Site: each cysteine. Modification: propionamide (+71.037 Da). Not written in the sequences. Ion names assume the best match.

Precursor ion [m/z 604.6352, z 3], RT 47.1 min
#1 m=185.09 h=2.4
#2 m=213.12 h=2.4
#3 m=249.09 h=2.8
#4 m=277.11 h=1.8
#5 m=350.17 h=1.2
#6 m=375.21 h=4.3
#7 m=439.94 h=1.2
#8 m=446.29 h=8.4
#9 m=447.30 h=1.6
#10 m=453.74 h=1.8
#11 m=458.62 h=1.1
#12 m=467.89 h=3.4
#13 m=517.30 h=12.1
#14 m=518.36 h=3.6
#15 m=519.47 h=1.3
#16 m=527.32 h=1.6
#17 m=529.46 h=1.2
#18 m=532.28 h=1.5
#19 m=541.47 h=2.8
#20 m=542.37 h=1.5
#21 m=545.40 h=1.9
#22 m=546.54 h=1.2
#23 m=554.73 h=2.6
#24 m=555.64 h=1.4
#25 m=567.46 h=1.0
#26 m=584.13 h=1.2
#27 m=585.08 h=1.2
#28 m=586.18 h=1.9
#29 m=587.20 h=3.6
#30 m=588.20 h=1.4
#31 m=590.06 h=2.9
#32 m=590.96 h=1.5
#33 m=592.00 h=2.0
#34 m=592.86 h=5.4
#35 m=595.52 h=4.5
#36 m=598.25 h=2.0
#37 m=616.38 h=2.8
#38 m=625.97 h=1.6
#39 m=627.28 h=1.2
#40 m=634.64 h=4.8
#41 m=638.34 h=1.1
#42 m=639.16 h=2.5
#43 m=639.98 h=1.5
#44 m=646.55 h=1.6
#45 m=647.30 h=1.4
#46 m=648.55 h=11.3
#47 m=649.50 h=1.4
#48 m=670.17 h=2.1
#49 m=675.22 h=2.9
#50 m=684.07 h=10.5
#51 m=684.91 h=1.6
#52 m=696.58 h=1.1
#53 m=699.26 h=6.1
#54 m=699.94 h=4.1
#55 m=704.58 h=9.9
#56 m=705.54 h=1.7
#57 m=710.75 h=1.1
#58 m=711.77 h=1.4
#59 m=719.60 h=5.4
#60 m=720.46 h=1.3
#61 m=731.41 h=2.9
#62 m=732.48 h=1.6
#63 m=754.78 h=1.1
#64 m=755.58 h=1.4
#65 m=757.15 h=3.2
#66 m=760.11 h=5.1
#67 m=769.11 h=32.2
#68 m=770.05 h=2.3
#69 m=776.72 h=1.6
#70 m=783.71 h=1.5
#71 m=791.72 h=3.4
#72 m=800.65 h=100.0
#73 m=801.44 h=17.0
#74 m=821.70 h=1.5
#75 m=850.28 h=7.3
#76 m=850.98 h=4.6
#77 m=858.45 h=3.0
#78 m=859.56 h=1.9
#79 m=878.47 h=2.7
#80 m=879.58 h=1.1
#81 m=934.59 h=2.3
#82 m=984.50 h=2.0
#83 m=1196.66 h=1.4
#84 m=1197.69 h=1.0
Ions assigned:
- 375.21: y3
- 446.29: y4
- 517.30: y5
- 616.38: y6
- 731.41: y7
- 878.47: y8
- 699.26: y13 2+
- 757.15: y14 2+
- 800.65: y15 2+
- 850.28: y16 2+
- 213.12: b2
- 934.59: b9
- 467.89: b9 2+
- 541.47: b10 2+
- 648.55: b12 2+
- 684.07: b13 2+
- 719.60: b14 2+
- 185.09: a2
- 447.30: y4 isotope
- 518.36: y5 isotope
- 732.48: y7 isotope
- 879.58: y8 isotope
Possible identities: {"IVSDPEHGVFDVAAAER": "99%"}
Elemental formula: C79H122N22O27
Matched intensity: 53%
Backbone bonds with an ion: 10 of 16
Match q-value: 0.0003
Neutral mass: 1810.884 Da

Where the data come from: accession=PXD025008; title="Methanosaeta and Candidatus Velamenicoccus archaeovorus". Metaproteomics of a methanogenic limonene-degrading enrichment culture containing Methanosaeta and the Omnitrophica (OP3) epibiont Candidatus Velamenicoccus archaeovorus, to study its predatory metabolism. Two replicate cultures were split by differential centrifugation into three cell fractions (10kS cells, 100S aggregates, 100S cells), each separated by SDS-PAGE into 10 gel slices. Conditions of this sample: run type: fraction series; organism: Methanosaeta and Candidatus Velamenicoccus archaeovorus (enrichment culture); material: cells; medium: methanogenic medium with limonene as carbon source; fraction: gel slice 10. Digestion was done with trypsin. Mass spectrometer LTQ Orbitrap Velos, fragmentation CID. Low-resolution MS/MS; allow 0.5 m/z on fragment masses.